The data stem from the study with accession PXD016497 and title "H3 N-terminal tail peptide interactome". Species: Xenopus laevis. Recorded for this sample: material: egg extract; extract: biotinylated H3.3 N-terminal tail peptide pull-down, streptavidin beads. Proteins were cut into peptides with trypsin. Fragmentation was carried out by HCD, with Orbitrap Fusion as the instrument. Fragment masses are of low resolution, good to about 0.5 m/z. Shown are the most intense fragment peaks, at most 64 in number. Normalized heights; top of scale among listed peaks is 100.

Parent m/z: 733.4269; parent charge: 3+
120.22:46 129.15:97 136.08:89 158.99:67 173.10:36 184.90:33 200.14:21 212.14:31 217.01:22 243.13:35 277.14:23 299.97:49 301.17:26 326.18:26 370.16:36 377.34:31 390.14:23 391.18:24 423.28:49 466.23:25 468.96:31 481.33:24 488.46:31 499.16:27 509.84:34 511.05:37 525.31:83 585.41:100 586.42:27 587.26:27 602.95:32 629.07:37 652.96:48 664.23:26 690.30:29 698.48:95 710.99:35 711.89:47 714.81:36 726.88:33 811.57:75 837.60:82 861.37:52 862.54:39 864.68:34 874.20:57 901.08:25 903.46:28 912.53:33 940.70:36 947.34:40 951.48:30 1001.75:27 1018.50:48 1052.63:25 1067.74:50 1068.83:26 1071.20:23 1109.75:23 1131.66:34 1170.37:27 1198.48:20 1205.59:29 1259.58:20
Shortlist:
1) NKNPAPPLDAIQQILPTLVR | 0.70
2) NKNPAPPLDAIQQILPTIVR | 0.30
The I/L forms fit the peaks equally well.
Precursor neutral mass: 2197.259 Da
Peak assignments for the leading candidate: 488.46 -> y4, 585.41 -> y5, 698.48 -> y6, 811.57 -> y7, 1067.74 -> y9, 837.60 -> y15++, 243.13 -> b2, 525.31 -> b5, 1018.50 -> b10, 509.84 -> b10++, 1131.66 -> b11, 1259.58 -> b12, 586.42 -> y5 M+1, 1068.83 -> y9 M+1